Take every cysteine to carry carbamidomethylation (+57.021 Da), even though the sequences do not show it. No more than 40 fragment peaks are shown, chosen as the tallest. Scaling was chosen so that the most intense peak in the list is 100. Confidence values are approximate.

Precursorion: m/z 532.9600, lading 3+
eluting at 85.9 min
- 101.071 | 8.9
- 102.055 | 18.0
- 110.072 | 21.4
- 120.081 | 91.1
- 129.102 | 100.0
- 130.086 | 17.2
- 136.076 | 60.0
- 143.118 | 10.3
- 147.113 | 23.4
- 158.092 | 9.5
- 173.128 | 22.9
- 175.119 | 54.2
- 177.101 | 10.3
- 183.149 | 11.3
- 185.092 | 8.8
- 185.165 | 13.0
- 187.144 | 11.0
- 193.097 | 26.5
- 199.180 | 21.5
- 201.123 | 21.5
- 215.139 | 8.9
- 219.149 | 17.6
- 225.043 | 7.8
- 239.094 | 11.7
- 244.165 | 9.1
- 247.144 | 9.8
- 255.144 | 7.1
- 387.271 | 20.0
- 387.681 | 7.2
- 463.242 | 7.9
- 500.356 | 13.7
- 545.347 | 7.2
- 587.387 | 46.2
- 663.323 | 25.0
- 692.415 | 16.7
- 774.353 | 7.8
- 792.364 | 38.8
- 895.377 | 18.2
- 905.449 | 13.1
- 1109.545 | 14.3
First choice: KFVIGFIEEACKR, confident
Mods: only the fixed ones
Formula: C73H117N19O19S
Precursor error: +5.5 ppm
Intensity explained: 36%
Bonds covered: 7 of 12
From protein: Symplekin (SYMPK, Q92797)
Protein positions: 90-102
Precursor neutral mass: 1595.858 Da
Stretches of unproven order: K1-I4, E9-A10, C11-K12
Identified fragments:
ion	m/z
Imm-E	102.055
Imm-F	120.081
y1-NH3	158.092
y1	175.119
y6-H2O++	387.681
y3	463.242
b5	545.347
y5	663.323
b6	692.415
y6-H2O	774.353
y6	792.364
y7	905.449
y9	1109.545

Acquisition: This sample is of Homo sapiens origin. Conditions of this sample: material: peripheral blood mononuclear cells; treatment: inflammatory stimulation plus dexamethasone; extract: nuclear proteins; method: Q Exactive LC-MS/MS. The protease used was trypsin. Fragmentation mode: HCD.